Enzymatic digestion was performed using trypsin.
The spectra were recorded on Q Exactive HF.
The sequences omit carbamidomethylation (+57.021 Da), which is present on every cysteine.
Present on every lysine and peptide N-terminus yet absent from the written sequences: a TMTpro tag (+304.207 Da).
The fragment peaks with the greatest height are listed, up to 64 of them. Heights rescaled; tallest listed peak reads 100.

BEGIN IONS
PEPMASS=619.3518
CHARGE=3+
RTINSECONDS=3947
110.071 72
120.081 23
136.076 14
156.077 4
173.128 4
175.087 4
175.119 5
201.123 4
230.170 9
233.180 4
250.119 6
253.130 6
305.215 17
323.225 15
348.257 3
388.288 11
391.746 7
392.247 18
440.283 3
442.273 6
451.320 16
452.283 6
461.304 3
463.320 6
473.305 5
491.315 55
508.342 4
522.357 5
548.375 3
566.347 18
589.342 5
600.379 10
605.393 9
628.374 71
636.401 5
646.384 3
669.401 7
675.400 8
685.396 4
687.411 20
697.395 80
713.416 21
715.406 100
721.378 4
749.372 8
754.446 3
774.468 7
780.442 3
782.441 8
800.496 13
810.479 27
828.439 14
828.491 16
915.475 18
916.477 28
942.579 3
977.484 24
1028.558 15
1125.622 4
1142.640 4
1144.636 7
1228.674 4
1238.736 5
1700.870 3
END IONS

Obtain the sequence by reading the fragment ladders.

From precursor m/z 619.3518 and charge 3+, the neutral mass comes to 1855.034 Da.

y series, read from the C-terminus, starting from water plus a proton (19.018):
y2 566.347: +547.329 = a gap that could be D + K(+304.21)
y3 713.416: +147.069 = F
y4 828.439: +115.023 = D
y5 915.475: +87.036 = S
y6 1028.558: +113.083 = L/I
y8 1228.674: +200.116 = a gap that could be L/I + S, or T + V
Going from the last y ion to the whole peptide (MH+): 627.37 = a stretch of undetermined residues

b series, read from the N-terminus, starting from a proton (1.007):
b1 392.247: +391.240 = S with the terminal +304.21
b2 491.315: +99.068 = V
b3 628.374: +137.059 = H
b4 715.406: +87.032 = S
b5 828.491: +113.085 = L/I

These steps get as far as SVHSLLSDF[547.329 Da], leaving the gaps open. Leu and Ile weigh the same, so both are written L.

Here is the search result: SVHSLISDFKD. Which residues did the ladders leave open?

K(+304.21)D weighs 547.329, for the gap of 547.329.
Peptide mass: 1855.034 Da (calculated).

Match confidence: 99%
Ions assigned:
y2 +KD 566.347
y3 +F 713.416
y4 +D 828.439
y5 +S 915.475
y6 +I 1028.558
y8 +SL 1228.674
b1 +S 392.247
b2 +V 491.315
b3 +H 628.374
b4 +S 715.406
b5 +L 828.491
b2-H2O 473.305
b4-H2O 697.395
b5-H2O 810.479
b8-H2O 1125.622
a2 463.320
a3 600.379
a4 687.411
a5 800.496
int. SL-CO 173.128
int. SL 201.123
int. SDFK 782.441
imm H 110.071
imm F 120.081
whole tag 305.215